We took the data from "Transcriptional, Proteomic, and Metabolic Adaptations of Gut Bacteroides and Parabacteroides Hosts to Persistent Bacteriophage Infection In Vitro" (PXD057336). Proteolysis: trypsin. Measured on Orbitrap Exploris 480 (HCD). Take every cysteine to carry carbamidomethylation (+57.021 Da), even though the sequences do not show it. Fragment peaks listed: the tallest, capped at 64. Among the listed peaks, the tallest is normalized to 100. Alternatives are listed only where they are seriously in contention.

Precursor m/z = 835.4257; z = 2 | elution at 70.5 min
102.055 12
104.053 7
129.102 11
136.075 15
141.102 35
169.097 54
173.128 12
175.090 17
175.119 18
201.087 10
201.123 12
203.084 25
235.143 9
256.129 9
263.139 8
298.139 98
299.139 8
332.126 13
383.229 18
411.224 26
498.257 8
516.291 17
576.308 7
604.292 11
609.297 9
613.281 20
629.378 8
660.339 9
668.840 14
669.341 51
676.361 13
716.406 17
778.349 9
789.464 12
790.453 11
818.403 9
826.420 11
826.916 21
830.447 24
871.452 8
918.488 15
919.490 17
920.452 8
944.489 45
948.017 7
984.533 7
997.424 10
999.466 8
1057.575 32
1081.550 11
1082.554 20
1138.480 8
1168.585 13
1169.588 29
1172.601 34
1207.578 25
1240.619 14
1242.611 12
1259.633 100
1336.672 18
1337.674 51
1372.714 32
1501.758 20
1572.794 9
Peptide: PAEISDLNNSINNLR
Confidence: high, 99%
Other candidates: none in contention
Molecular formula: C69H116N22O26
Calculated mass: 1668.8431 Da
Precursor mass error: -3.7 ppm
Bond coverage: 12 of 14
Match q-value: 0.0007
Peptide ends: one end was not made by the enzyme
Identified fragments: 175.119 is y1 +R, 516.291 is y4 +NNL, 629.378 is y5 +I, 716.406 is y6 +S, 830.447 is y7 +N, 944.489 is y8 +N, 1057.575 is y9 +L, 1172.601 is y10 +D, 1259.633 is y11 +S, 1372.714 is y12 +I, 1501.758 is y13 +E, 1572.794 is y14 +A, 169.097 is b2 +PA, 298.139 is b3 +E, 411.224 is b4 +I, 498.257 is b5 +S, 613.281 is b6 +D, 1242.611 is y11-NH3, 141.102 is a2, 383.229 is a4, 826.420 is p-H2O++, 826.916 is p-NH3++, 173.128 is int. IS-CO, 201.087 is int. AE, 201.123 is int. IS, 102.055 is imm E